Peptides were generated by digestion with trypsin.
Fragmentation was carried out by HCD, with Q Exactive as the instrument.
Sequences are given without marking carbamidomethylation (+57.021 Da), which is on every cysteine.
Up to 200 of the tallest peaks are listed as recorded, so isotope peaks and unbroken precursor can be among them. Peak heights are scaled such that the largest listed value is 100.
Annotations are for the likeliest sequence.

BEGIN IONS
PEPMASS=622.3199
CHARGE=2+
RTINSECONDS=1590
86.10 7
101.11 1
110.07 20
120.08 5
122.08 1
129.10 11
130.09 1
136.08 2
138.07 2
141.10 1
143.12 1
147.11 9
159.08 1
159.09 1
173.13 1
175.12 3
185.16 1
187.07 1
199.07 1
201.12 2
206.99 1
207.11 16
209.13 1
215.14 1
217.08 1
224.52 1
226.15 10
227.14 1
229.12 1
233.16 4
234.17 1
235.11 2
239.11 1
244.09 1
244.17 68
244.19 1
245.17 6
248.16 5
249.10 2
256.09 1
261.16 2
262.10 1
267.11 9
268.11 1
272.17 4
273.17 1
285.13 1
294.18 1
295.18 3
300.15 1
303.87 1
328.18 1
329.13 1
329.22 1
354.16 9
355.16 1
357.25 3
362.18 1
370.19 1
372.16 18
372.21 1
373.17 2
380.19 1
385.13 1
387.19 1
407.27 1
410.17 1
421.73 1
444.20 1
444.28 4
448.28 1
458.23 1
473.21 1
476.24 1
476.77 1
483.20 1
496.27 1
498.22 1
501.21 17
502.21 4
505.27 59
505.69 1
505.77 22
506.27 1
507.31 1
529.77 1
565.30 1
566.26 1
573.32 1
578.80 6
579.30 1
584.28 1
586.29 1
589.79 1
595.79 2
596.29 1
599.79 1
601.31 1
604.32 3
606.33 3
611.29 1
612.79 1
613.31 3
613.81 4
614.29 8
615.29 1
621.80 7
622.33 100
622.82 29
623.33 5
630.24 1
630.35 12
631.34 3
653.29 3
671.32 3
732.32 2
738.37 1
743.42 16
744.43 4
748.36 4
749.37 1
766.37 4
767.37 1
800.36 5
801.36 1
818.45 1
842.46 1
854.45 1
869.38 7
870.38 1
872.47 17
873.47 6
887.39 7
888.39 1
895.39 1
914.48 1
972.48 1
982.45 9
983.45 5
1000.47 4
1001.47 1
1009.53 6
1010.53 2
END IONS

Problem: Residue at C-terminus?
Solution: Lysine (K)

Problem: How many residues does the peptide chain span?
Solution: 11 residues.

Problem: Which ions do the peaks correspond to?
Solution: 86.10 immonium L/I, 101.11 immonium K, 110.07 immonium H, 120.08 immonium F, 129.10 y1-H2O, 130.09 y1-NH3, 147.11 y1, 159.08 internal-GE-CO, 173.13 internal-SL-CO, 187.07 internal-GE, 199.07 internal-ES-H2O, 201.12 internal-SL, 207.11 a2, 217.08 internal-ES, 226.15 y2-H2O, 227.14 y2-NH3, 235.11 b2, 239.11 internal-HE-CO, 244.17 y2, 245.17 y2 M+1, 249.10 internal-HE-H2O, 267.11 internal-HE, 285.13 internal-FH, 300.15 internal-ELG, 354.16 b3-H2O, 355.16 b3-H2O M+1, 357.25 y3, 362.18 internal-HEL-H2O, 372.16 b3, 373.17 b3 M+1, 380.19 internal-HEL, 444.28 y4, 473.21 a4, 483.20 b4-H2O, 496.27 y9-H2O(2+), 501.21 b4, 502.21 b4 M+1, 505.27 y9(2+), 505.77 y9(2+) M+1, 506.27 y9(2+) M+2, 573.32 y5, 578.80 y10(2+), 579.30 y10(2+) M+1, 613.31 p-H2O(2+), 613.81 p-NH3(2+), 614.29 b5, 615.29 b5 M+1, 630.35 y6, 631.34 y6 M+1, 671.32 b6, 743.42 y7, 744.43 y7 M+1, 800.36 b7, 801.36 b7 M+1, 869.38 b8-H2O, 870.38 b8-H2O M+1, 872.47 y8, 873.47 y8 M+1, 887.39 b8, 888.39 b8 M+1, 972.48 a9, 982.45 b9-H2O, 983.45 b9-H2O M+1, 1000.47 b9, 1001.47 b9 M+1, 1009.53 y9, 1010.53 y9 M+1

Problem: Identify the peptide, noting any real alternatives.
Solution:
1) SFHELGESLPK (prob. 99%)